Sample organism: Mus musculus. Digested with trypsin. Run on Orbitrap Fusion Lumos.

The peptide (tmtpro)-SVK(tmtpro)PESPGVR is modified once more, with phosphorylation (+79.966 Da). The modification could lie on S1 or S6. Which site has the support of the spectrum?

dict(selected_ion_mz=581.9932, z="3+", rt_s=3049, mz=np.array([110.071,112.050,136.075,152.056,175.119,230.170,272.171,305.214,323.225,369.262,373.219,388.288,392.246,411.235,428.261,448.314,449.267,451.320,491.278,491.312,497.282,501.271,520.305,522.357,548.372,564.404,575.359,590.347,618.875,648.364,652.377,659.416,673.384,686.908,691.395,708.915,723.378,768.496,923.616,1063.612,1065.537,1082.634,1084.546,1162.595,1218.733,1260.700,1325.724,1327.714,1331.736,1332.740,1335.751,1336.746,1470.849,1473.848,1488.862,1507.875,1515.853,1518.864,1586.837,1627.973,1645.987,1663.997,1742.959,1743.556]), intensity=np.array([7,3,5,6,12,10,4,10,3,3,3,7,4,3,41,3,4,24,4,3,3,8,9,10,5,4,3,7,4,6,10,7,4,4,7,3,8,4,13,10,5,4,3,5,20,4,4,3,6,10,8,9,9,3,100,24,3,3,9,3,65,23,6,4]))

The site is S6: (tmtpro)-SVK(tmtpro)PES(ph)PGVR. What is seen for b1 at 392.246, b5^2+ at 575.359 and b3 at 923.616 fits S6 and does not fit S1.

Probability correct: 0.99
Peak identities:
  175.119 y1
  305.214 intact tag
  392.246 b1
  411.235 y4-NH3
  428.261 y4
  491.312 b2
  497.282 y5-H3PO4
  575.359 b5^2+
  686.908 b8-H3PO4^2+
  723.378 y7-H3PO4
  923.616 b3
  1218.733 b6-H3PO4